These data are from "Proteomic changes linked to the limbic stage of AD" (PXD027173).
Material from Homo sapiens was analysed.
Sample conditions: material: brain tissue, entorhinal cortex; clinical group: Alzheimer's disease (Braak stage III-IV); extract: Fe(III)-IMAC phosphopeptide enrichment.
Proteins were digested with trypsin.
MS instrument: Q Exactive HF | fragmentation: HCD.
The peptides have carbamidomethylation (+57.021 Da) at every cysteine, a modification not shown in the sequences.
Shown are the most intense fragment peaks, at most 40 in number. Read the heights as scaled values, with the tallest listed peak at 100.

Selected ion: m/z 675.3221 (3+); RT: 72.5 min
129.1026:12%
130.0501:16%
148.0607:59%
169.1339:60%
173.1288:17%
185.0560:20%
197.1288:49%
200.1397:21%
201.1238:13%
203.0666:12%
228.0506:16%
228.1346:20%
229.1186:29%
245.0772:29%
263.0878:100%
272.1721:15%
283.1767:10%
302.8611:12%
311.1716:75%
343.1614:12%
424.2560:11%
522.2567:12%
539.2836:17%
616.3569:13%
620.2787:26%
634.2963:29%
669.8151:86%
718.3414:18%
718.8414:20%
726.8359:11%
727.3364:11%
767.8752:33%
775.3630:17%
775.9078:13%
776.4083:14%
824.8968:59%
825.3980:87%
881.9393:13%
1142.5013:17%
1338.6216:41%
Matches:
* VPPPRS[+79.9663]PQAQEAPVNIDE (prob. 99%)
Modified residues: phosphorylation on S6 | Formula: C84H135N24O32P | Monoisotopic mass: 2022.9412 Da | Mass error: +1.6 ppm | Intensity explained: 81% | Backbone bonds with an ion: 8 of 17 | Protein: Microtubule-associated protein 1A (MAP1A, P78559) | Position in protein: 1064-1081 | Protein's organism: Homo sapiens | Observed mass: 2022.944 Da
Annotated peaks: 130.0501 = y_1-H2O, 148.0607 = y_1, 169.1339 = a_2, 197.1288 = b_2, 200.1397 = int. NI-CO, 201.1238 = int. ID-CO, 228.1346 = int. NI, 229.1186 = int. ID, 245.0772 = y_2-H2O, 263.0878 = y_2, 311.1716 = int. PVN, 343.1614 = int. NID, 424.2560 = int. PVNI, 539.2836 = int. PVNID, 616.3569 = b_6-H3PO4, 634.2963 = b_11(2+), 669.8151 = b_12(2+), 718.3414 = b_13(2+), 718.8414 = b_13(2+) 13C, 767.8752 = b_14(2+), 775.9078 = b_15-H3PO4(2+), 776.4083 = b_15-H3PO4(2+) 13C, 824.8968 = b_15(2+), 825.3980 = b_15(2+) 13C, 1338.6216 = b_12